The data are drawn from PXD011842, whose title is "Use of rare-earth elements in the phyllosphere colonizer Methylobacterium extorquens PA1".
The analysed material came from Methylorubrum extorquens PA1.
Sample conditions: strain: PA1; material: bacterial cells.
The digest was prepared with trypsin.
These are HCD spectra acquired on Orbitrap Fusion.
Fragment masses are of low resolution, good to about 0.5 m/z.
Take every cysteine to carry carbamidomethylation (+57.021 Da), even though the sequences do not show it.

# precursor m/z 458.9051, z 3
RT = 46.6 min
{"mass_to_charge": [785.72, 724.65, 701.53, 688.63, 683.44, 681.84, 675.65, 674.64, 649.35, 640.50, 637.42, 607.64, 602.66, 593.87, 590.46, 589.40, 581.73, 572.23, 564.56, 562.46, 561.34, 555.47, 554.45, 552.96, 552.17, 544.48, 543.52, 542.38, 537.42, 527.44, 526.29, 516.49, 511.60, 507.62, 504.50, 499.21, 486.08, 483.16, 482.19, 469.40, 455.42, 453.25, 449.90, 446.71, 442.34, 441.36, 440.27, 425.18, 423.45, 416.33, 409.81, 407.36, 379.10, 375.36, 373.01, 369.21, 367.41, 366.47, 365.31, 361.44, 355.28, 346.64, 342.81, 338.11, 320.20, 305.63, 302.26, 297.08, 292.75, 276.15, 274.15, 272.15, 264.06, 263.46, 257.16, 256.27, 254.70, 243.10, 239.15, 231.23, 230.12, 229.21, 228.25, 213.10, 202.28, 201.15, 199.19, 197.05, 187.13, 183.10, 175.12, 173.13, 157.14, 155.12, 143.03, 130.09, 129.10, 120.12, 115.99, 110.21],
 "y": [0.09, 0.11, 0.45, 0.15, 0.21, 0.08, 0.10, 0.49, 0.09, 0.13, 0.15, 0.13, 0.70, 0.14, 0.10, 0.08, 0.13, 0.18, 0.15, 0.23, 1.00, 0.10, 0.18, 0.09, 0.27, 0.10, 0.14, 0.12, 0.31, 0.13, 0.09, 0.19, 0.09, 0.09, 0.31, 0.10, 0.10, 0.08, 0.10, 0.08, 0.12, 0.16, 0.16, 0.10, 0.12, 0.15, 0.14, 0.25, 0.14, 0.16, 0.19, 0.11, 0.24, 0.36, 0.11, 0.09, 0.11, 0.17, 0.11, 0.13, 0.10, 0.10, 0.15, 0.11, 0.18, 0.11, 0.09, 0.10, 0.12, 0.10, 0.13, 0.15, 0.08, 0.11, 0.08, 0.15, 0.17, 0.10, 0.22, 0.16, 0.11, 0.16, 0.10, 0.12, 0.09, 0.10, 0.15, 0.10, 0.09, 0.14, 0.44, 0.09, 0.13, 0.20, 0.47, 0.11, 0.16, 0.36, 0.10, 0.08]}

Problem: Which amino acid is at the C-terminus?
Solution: Arginine (R).

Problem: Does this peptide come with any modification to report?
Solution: Negative.

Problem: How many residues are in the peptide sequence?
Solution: Residues: 12.

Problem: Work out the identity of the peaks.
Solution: 175.12 -> y1 +R, 274.15 -> y2 +V, 375.36 -> y3 +T, 504.50 -> y4 +E, 561.34 -> y5 +G, 674.64 -> y6 +I, 239.15 -> b2 +HT, 425.18 -> b4 +VS, 572.23 -> b5 +F, 701.53 -> b6 +E, 338.11 -> b3 or y6++, 120.12 -> Imm-F, 562.46 -> y5 M+1, 675.65 -> y6 M+1

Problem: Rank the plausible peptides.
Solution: HTVSFEIGETVR
P(correct): 0.99
Other candidates: none close